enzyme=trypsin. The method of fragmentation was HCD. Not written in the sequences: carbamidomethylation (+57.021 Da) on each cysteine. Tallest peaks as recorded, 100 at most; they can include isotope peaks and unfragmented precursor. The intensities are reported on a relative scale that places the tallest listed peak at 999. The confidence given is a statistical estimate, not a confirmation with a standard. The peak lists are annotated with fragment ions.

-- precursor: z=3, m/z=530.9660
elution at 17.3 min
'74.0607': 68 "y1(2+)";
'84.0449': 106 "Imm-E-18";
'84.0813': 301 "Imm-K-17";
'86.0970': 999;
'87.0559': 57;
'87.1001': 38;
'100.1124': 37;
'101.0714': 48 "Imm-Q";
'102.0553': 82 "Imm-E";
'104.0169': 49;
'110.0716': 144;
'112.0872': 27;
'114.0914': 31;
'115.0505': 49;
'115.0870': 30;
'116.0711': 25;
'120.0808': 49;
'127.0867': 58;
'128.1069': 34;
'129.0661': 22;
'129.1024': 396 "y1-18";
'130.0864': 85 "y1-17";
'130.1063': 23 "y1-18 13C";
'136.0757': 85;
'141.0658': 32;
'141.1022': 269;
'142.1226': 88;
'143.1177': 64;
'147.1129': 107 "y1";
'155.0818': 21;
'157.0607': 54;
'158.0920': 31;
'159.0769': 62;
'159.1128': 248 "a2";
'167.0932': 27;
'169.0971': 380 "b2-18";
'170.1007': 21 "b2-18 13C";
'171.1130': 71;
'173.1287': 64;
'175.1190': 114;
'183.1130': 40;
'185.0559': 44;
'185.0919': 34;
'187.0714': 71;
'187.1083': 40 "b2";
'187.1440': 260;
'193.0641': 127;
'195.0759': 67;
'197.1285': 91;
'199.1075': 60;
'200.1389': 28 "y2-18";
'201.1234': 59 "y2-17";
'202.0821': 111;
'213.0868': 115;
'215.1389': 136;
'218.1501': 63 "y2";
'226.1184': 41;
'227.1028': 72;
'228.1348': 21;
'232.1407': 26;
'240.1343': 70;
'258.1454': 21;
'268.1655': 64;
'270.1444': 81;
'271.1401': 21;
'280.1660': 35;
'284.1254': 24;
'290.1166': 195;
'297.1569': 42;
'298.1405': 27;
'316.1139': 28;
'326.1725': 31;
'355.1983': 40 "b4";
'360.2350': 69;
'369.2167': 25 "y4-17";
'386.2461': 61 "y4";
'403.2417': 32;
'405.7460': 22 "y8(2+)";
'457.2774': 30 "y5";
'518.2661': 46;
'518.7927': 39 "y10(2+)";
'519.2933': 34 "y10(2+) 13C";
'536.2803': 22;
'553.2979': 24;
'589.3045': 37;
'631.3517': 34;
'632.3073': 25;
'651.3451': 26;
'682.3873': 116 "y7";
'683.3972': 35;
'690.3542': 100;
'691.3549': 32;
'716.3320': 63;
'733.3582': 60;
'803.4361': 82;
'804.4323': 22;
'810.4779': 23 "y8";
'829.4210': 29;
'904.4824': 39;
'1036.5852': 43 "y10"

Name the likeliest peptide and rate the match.
  SVPAVTPEKPQAPAAK (prob. 0.99)